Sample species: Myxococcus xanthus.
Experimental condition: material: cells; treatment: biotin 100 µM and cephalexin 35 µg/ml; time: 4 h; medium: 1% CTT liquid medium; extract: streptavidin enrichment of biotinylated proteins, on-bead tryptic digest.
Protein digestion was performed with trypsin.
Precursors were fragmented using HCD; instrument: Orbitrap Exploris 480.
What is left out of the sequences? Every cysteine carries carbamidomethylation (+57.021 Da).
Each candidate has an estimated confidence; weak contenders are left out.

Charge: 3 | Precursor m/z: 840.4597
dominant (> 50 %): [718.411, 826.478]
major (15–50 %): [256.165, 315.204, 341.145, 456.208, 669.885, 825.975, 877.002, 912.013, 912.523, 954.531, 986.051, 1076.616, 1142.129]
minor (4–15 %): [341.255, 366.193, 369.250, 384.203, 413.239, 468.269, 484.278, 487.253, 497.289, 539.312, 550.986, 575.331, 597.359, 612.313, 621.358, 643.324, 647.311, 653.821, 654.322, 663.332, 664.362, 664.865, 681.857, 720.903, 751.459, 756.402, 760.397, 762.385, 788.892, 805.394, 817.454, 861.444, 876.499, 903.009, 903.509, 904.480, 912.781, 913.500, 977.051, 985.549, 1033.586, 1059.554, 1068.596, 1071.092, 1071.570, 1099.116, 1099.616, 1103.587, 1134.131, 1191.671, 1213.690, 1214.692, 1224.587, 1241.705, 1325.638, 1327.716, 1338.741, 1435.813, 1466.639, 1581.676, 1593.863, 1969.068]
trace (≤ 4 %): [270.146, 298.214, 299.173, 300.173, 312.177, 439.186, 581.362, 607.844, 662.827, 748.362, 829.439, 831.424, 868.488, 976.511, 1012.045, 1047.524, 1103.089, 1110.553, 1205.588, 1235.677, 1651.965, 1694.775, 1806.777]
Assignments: 315.204 y3, 487.253 y5, 954.531 y18²⁺, 1012.045 y19²⁺, 1068.596 y20²⁺, 1142.129 y21²⁺, 1191.671 y22²⁺, 384.203 b3, 497.289 b4, 612.313 b5, 1103.089 b20²⁺, 366.193 b3-H2O, 762.385 b7-H2O, 1103.587 b20²⁺ 13C
Candidate peptides:
#1 HVFIDPAFVRPAEVDLLIGDPAK (90%)
PTMs: none; Calculated mass: 2518.3584 Da; Precursor error: -0.4 ppm; Share of listed intensity explained: 16%; Cleavages seen: 7 of 22; Protein's organism: Myxococcus xanthus; Observed mass: 2518.357 Da; Stretches of unproven order: P6-I18, G19-D20, P21-K23
Probably co-isolated: LKM[Oxidation]EELTGGTFTISSLGQSGGLFATPIINHPEVGILGVHR, charge 5, m/z 839.45; its peaks: 312.177 y2, 468.269 y4, 647.311 b5, 751.459 y7, 760.397 b6, 861.444 b7, 1213.690 y11